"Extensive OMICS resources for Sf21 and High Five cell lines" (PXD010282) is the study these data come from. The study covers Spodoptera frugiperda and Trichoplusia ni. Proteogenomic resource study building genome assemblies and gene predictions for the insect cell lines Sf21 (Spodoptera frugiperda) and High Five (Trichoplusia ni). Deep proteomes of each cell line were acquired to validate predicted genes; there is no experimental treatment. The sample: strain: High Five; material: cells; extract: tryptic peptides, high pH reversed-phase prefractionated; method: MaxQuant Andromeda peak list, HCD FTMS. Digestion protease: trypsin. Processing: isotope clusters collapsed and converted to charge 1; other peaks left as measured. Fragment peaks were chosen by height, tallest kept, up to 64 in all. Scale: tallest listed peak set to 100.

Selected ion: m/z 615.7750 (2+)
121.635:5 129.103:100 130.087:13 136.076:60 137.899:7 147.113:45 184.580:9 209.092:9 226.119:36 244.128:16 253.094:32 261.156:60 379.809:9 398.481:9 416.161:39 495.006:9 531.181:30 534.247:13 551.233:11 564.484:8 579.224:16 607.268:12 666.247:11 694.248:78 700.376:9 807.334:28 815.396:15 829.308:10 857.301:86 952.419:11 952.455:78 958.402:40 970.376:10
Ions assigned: 147.113: y1 +K; 261.156: y2 +N; 700.376: y5 +YYL; 815.396: y6 +D; 952.455: y7 +H; 534.247: y8^2 +D; 416.161: b3 +YDH; 531.181: b4 +D; 694.248: b5 +Y; 857.301: b6 +Y; 970.376: b7 +L; 129.103: y1-H2O; 130.087: y1-NH3; 244.128: y2-NH3; 607.268: precursor-NH3^2; 253.094: internal-DH; 579.224: internal-HDYY; 136.076: Imm-Y
Likeliest peptide: YDHDYYLNK
Probability: 99%
Modified residues: none
Formula: C57H75N13O18
Error: +0.1 ppm
Explained intensity: 77%
Cleavages seen: 8 of 8
Organism: Trichoplusia ni
Precursor neutral mass: 1229.535 Da
Order taken from the database: none